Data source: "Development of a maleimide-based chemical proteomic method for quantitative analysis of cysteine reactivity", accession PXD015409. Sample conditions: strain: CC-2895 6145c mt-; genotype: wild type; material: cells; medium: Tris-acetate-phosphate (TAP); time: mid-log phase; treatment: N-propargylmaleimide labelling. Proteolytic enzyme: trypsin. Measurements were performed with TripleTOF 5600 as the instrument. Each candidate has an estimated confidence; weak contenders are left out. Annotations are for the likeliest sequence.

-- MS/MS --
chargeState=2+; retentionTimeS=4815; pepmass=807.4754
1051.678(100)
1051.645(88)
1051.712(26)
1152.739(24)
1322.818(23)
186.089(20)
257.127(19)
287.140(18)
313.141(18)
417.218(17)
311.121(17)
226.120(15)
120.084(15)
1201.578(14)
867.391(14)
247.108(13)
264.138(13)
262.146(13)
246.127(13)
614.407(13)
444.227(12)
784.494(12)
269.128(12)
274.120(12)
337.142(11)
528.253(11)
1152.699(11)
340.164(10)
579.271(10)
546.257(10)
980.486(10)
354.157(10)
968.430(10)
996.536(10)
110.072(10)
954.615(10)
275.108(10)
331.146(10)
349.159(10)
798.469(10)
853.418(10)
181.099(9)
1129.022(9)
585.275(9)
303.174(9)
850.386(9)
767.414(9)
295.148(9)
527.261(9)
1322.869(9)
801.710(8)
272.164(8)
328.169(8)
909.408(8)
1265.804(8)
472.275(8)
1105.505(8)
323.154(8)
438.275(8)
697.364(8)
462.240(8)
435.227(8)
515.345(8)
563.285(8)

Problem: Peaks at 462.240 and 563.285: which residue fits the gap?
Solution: Observed 101.045, residue mass 101.048, matched to threonine (T).

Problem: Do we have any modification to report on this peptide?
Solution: None to report.

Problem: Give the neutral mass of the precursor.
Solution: First m/z − 1.00728, then × 2: 1612.936 Da.

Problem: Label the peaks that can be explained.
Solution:
303.174: y3
614.407: y6
784.494: y8
954.615: y10
1051.678: y11
1152.699: y12
1265.804: y13
1322.818: y14
462.240: b4
563.285: b5
274.120: b2-H2O
275.108: b2-NH3
331.146: b3-H2O
444.227: b4-H2O
546.257: b5-NH3
264.138: a2
798.469: prec-H2O++
435.227: internal YGLT
438.275: internal PGLAV

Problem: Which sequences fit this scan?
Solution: QYGLTPGLAVVLVGAR
Est. probability: 99%

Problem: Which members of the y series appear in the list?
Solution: y3, y6, y8, y10, y11, y12, y13 and y14.